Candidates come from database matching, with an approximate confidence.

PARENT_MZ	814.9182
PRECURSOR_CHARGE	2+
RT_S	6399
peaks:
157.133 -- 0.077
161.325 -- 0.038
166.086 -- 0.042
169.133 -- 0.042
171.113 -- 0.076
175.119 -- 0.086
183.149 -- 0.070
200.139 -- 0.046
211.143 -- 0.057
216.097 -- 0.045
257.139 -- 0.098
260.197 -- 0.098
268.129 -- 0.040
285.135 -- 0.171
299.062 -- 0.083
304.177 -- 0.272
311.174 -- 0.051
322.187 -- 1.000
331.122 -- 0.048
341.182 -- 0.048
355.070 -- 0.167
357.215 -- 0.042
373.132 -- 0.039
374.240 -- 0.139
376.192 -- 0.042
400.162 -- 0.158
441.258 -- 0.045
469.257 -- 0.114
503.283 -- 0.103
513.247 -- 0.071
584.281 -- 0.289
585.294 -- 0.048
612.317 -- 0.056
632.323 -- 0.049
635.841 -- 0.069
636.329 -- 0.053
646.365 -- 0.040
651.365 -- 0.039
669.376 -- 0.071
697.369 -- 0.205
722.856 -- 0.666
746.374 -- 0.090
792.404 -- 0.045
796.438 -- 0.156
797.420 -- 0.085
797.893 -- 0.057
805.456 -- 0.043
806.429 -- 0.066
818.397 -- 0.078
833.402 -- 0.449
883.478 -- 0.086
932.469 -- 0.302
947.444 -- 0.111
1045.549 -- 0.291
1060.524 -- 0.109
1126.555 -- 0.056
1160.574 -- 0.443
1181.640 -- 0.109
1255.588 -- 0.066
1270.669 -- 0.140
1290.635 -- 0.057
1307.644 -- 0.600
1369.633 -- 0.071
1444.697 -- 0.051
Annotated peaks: 260.197 [y2+] | 374.240 [y3+] | 503.283 [y4+] | 632.323 [y5+] | 746.374 [y6+] | 833.402 [y7+] | 932.469 [y8+] | 1045.549 [y9+] | 1160.574 [y10+] | 1307.644 [y11+] | 1444.697 [y12+] | 722.856 [y12++] | 322.187 [b3+] | 469.257 [b4+] | 584.281 [b5+] | 697.369 [b6+] | 796.438 [b7+] | 883.478 [b8+] | 1126.555 [b10+] | 1255.588 [b11+] | 1369.633 [b12+] | 357.215 [y3-NH3+] | 1290.635 [y11-NH3+] | 304.177 [b3-H2O+] | 157.133 [a2+] | 441.258 [a4+] | 669.376 [a6+] | 257.139 [HF-CO internal] | 285.135 [HF internal] | 331.122 [SNE internal] | 373.132 [NEE internal] | 400.162 [HFD internal] | 513.247 [LHFD internal]
Plausible peptides:
1. ALHFDLVSNEENLK 0.99
Mods: none
Share of listed intensity explained: 76%
Bonds covered: 11 of 13
Organism: Aquifex aeolicus
Precursor neutral mass: 1627.822 Da
Residues the ladder does not order: A1-L2, L13-K14

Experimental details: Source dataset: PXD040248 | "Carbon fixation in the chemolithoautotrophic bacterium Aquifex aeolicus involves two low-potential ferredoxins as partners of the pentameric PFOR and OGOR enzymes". Derived from Aquifex aeolicus. Sample details: strain: VF5; material: cells; medium: SME mineral medium with thiosulfate under H2/CO2; time: late exponential phase; extract: total protein extract (5% SDS), S-Trap digestion. The peptides come from proteins digested with trypsin. The peptide ions were fragmented by HCD; the mass spectrometer was Q Exactive.